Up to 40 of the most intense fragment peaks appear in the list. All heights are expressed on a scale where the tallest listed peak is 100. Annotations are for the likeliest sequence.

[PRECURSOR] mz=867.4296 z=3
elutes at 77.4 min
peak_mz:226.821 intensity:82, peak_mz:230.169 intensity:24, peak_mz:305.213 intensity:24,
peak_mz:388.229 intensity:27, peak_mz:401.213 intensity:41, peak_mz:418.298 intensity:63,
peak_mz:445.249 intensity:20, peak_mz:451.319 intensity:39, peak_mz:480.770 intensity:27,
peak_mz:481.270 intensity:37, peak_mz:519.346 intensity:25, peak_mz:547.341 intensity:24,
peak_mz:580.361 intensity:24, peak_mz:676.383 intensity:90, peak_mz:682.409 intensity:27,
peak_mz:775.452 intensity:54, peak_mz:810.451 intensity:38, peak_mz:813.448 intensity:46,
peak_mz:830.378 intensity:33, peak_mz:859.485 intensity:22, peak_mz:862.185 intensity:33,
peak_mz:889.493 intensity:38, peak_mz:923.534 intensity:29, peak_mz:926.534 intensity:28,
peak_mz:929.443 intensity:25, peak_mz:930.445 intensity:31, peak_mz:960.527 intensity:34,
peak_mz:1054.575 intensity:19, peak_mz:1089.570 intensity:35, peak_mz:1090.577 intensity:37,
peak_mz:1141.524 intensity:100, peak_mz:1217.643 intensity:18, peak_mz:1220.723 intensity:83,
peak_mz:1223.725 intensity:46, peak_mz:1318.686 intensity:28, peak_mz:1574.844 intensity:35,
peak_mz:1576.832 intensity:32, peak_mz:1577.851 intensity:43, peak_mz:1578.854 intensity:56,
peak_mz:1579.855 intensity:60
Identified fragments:
* 305.213 = cleaved tag
* 401.213 = y3
* 418.298 = b1
* 519.346 = a2
* 547.341 = b2
* 676.383 = b3
* 775.452 = b4
* 830.378 = y6
* 889.493 = b5
* 929.443 = y7
* 960.527 = b6
* 1089.570 = b7
* 1090.577 = b7+i
* 1141.524 = y9
Suggested sequence: [TMTpro]-LEEVNAELEQPDVWNEPER
ID confidence: high
Chemical formula: C107[13C]7H175N27[15N]2O40
Theoretical neutral mass: 2599.2727 Da
Precursor mass error: -2.2 ppm
Explained intensity: 40%
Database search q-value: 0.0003
Measured neutral mass: 2599.267 Da

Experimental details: The proteins had been digested by trypsin. Mass spectrometer used: Orbitrap Fusion Lumos.